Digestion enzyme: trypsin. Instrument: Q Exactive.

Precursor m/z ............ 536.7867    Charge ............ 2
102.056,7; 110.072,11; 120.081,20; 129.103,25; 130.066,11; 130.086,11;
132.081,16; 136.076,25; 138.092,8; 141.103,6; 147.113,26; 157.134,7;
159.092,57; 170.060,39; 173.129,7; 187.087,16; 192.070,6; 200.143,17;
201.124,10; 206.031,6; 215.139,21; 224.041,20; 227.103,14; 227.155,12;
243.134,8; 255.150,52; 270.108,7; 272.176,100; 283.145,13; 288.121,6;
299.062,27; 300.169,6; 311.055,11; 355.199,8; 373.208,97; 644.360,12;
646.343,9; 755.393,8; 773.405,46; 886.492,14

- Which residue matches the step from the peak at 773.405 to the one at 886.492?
  The gap comes to 113.087. The residue that fits is leucine or isoleucine (L/I), residue mass 113.084.

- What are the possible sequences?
  WIEASLPEK
Probability correct: 0.99

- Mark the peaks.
  imm E = 102.056; y1-H2O = 129.103; y1-NH3 = 130.086; y1 = 147.113; imm W = 159.092; int SL-CO = 173.129; int SL = 201.124; int IE-CO = 215.139; int PE = 227.103; int IE = 243.134; int EAS-H2O = 270.108; a2 = 272.176; int EAS = 288.121; b2 = 300.169; y3-H2O = 355.199; y3 = 373.208; y6 = 644.360; y7-H2O = 755.393; y7 = 773.405; y8 = 886.492

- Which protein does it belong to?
  Putative methyltransferase YqeM (yqeM, P54458), residues 25 to 33.

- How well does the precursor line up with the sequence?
  Theoretical m/z 536.7873; mass error -1.1 ppm.

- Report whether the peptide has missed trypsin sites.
  No site was missed.